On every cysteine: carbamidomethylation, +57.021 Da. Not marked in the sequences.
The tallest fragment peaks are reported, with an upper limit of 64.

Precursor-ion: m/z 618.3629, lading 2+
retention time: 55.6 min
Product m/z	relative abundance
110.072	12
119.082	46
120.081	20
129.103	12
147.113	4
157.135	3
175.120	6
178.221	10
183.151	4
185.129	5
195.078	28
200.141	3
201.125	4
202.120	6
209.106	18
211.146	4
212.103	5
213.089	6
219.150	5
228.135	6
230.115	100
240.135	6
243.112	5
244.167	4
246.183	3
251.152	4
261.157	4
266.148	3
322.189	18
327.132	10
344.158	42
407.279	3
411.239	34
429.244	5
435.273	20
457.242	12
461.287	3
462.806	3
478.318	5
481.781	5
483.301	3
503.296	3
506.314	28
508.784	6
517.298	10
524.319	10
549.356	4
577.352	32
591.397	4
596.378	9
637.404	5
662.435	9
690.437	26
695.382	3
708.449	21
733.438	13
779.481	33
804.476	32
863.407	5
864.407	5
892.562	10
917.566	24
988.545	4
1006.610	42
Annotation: 411.239 -> y_4 | 524.319 -> y_5 | 637.404 -> y_6 | 708.449 -> y_7 | 779.481 -> y_8 | 892.562 -> y_9 | 1006.610 -> y_10 | 230.115 -> b_2 | 344.158 -> b_3 | 457.242 -> b_4 | 481.781 -> b_9^2+ | 517.298 -> b_10^2+ | 185.129 -> y_2-H2O | 212.103 -> b_2-H2O | 213.089 -> b_2-NH3 | 327.132 -> b_3-NH3 | 695.382 -> b_7-NH3 | 508.784 -> b_10-NH3^2+ | 202.120 -> a_2 | 429.244 -> a_4 | 200.141 -> int NL-CO | 209.106 -> int HA | 228.135 -> int NL | 243.112 -> int QN | 251.152 -> int LH | 322.189 -> int LHA | 435.273 -> int ALLH | 110.072 -> imm. H
Peptide: TQNLAALLHAIA - very high, 99%
Precursor mass error: +6.4 ppm
Bonds covered: 9 of 11
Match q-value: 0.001
Peptide ends: one end was not made by the enzyme
Stretches of unproven order: T1-Q2, I11-A12

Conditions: Sample conditions: run type: standard; material: synthetic tryptic peptide pool. Mass spectrometer Orbitrap Fusion ETD, fragmentation HCD. Sample: chemically synthesised peptides.